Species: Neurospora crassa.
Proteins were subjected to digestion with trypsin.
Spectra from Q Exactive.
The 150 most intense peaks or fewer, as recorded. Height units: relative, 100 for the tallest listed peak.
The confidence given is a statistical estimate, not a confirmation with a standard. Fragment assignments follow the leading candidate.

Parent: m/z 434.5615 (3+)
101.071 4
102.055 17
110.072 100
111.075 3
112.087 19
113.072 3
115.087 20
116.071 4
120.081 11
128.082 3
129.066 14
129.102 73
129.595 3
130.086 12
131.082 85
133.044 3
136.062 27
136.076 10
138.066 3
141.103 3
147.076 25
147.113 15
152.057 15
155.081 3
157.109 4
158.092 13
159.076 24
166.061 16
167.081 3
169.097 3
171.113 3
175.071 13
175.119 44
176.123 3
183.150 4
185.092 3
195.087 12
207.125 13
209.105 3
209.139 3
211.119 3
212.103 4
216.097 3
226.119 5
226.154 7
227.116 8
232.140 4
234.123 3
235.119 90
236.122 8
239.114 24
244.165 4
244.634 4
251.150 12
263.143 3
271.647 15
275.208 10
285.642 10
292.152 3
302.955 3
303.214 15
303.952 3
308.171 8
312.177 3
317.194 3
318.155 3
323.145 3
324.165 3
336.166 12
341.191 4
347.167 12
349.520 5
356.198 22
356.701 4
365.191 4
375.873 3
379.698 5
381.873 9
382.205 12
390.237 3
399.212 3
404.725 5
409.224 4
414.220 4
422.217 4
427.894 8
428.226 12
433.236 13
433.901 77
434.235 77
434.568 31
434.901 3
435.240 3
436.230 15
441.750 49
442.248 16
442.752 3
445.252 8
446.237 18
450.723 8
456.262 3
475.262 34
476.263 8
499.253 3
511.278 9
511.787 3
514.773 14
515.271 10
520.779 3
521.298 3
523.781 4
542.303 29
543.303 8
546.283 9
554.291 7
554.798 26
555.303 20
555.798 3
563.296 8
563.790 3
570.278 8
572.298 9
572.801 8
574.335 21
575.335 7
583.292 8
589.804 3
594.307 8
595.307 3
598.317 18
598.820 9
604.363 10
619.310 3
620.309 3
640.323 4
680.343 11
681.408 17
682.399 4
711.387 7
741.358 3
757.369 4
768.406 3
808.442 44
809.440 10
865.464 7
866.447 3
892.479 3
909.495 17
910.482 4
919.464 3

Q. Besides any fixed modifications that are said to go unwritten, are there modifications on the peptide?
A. None to report.

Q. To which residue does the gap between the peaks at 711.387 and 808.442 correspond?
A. Measured gap 97.055 versus residue mass 97.053: a match to proline (P).

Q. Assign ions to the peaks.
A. imm. H = 110.072, imm. H M+1 = 111.075, imm. R-17 = 112.087, y1-18 = 129.102, y1-17 = 130.086, a2 = 131.082, y1 = 147.113, b2 = 159.076, y2 = 303.214, int PHT-18 = 318.155, int PHT = 336.166, y9^3 = 349.520, y6^2 = 356.198, y6^2 M+1 = 356.701, y10^3 = 381.873, y10^3 M+1 = 382.205, y7^2 = 404.725, int VGDR = 428.226, y8-18^2 = 446.237, y4 = 475.262, y4 M+1 = 476.263, y9-18^2 = 514.773, y9-18^2 M+1 = 515.271, y9^2 = 523.781, y10-18^2 = 563.296, y10-17^2 = 563.790, int PHTPH = 570.278, y10^2 = 572.298, y10^2 M+1 = 572.801, y5 = 574.335, y5 M+1 = 575.335, y6 = 711.387, y7 = 808.442, y7 M+1 = 809.440, y8 = 909.495

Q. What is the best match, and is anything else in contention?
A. SAPHTPHVGDRK
Confidence: high, 99%
Runners-up: none close